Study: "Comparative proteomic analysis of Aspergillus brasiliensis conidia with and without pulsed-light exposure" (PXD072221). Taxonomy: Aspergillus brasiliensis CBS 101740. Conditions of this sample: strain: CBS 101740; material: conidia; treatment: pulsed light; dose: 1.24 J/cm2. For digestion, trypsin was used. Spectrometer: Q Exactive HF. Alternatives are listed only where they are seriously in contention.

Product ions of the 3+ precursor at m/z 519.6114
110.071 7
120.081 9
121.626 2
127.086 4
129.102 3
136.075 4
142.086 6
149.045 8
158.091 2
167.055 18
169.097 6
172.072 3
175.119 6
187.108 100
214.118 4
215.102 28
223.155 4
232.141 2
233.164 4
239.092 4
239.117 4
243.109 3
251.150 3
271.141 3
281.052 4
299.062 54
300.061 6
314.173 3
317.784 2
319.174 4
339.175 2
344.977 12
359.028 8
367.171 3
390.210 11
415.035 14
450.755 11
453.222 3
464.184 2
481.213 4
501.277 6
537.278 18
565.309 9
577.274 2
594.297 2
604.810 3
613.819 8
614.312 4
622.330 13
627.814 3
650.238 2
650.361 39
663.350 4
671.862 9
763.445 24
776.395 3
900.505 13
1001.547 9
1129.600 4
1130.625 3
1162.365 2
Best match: E[Methyl]AVNGATHILFASGR
Match confidence: 90%
Mods: methylation on E1 | Bonds covered: 12 of 14 | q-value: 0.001 | Source protein: FAD/NAD(P)-binding domain-containing protein (ASPBRDRAFT_56657, A0A1L9UDZ1) | Stretches of unproven order: E1-A2, G5-A6
Ions assigned: 110.071 [H immonium]; 120.081 [F immonium]; 158.091 [y1-NH3]; 172.072 [int NG]; 175.119 [y1]; 187.108 [a2]; 214.118 [int VN]; 215.102 [b2]; 223.155 [int HI-CO]; 232.141 [y2]; 243.109 [int NGA]; 251.150 [int HI]; 271.141 [int VNG]; 314.173 [b3]; 319.174 [y3]; 367.171 [int GATH]; 390.210 [y4]; 450.755 [y8(2+)]; 501.277 [y9(2+)]; 537.278 [y5]; 565.309 [y11(2+)]; 613.819 [y12-NH3(2+)]; 622.330 [y12(2+)]; 650.361 [y6]; 663.350 [b13(2+)]; 671.862 [y13(2+)]; 763.445 [y7]; 900.505 [y8]; 1001.547 [y9]; 1129.600 [y11]